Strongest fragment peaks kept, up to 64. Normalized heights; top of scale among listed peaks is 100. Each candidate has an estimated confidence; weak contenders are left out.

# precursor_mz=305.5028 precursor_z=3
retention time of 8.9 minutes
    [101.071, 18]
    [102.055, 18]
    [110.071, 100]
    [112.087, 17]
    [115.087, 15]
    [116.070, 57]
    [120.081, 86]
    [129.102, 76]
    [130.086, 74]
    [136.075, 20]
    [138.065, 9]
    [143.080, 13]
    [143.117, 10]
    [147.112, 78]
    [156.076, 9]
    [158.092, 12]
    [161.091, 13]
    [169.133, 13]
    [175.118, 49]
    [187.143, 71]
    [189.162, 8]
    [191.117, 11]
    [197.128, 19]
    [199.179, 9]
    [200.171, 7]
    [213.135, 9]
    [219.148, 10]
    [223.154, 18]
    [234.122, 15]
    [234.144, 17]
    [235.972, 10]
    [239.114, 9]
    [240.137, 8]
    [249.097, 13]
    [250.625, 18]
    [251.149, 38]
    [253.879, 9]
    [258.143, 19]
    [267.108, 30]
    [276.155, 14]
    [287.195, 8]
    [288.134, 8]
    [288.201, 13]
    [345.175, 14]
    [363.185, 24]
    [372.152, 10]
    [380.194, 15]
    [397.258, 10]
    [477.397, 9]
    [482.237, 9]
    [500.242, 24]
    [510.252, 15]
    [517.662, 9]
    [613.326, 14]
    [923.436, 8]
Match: STILHESK [99%]
Modified residues: none
Chemical formula: C39H67N11O14
Intensity explained: 39%
Cleavages seen: 5 of 7
Observed mass: 913.487 Da
Stretches of unproven order: S1-I3
Interpreted peaks: immonium E 102.06 | immonium H 110.07 | y1-H2O+ 129.10 | y1-NH3+ 130.09 | y1+ 147.11 | a2+ 161.09 | y2+ 234.14 | y4++ 250.63 | y3-H2O+ 345.18 | y3+ 363.19 | y4-H2O+ 482.24 | y4+ 500.24 | y5+ 613.33

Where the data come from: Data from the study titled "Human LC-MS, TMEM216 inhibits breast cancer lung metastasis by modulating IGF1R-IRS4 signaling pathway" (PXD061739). The biological source of the sample is Homo sapiens. Conditions of this sample: strain: 293FT; material: cells; genotype: Flag-TMEM216 expression; treatment: Flag pull-down, bait TMEM216; extract: anti-Flag affinity eluate, SDS-PAGE gel band. Digest: trypsin. Mass spectrometer Q Exactive, fragmentation HCD.